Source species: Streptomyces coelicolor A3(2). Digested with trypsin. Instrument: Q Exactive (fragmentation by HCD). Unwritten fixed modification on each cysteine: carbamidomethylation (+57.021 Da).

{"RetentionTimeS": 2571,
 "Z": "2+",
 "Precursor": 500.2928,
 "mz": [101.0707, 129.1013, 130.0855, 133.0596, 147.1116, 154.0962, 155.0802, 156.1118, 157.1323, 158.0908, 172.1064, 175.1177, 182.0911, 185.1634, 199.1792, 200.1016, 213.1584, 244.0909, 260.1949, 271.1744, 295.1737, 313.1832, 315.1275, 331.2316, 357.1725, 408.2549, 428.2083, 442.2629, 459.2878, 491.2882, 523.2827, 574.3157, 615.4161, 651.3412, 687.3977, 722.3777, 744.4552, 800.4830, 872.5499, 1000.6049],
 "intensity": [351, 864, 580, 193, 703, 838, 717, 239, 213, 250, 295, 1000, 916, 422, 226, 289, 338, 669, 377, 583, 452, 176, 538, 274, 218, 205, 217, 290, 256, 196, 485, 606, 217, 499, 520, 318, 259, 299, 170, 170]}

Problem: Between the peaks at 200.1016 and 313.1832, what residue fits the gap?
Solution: Gap: 113.0816 | Match: leucine or isoleucine (L/I) | Residue mass: 113.0841

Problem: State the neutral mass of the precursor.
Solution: The neutral mass is 998.571 Da, from (m/z − 1.00728) × 2.

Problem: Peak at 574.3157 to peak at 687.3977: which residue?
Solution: The step is 113.0820; leucine or isoleucine (L/I) has residue mass 113.0841 and matches it.

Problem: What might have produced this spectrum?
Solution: QALLDQALK
Posterior probability: 0.99

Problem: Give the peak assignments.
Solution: {"182.09": "b2-18", "129.10": "y1-18", "147.11": "y1", "244.09": "internal DQ", "574.32": "y5", "130.09": "y1-17", "315.13": "internal DQA", "687.40": "y6", "651.34": "b6-18", "523.28": "b5-18", "295.17": "b3-18", "260.19": "y2", "101.07": "a1", "722.38": "b7-18", "800.48": "y7", "172.11": "a2", "442.26": "y4-17", "200.10": "b2", "331.23": "y3", "459.29": "y4", "357.17": "internal LDQ", "428.21": "internal LDQA", "408.25": "b4-18", "491.29": "precursor-18^2", "313.18": "b3"}

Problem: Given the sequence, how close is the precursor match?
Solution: The theoretical m/z is 500.2953, which gives an error of -5.0 ppm.

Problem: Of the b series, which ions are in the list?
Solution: b2 and b3.

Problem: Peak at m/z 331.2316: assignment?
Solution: The identity of the m/z 331.2316 peak is y3: the last 3 residues (ALK), charge 1+.

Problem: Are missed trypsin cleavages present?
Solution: None were missed.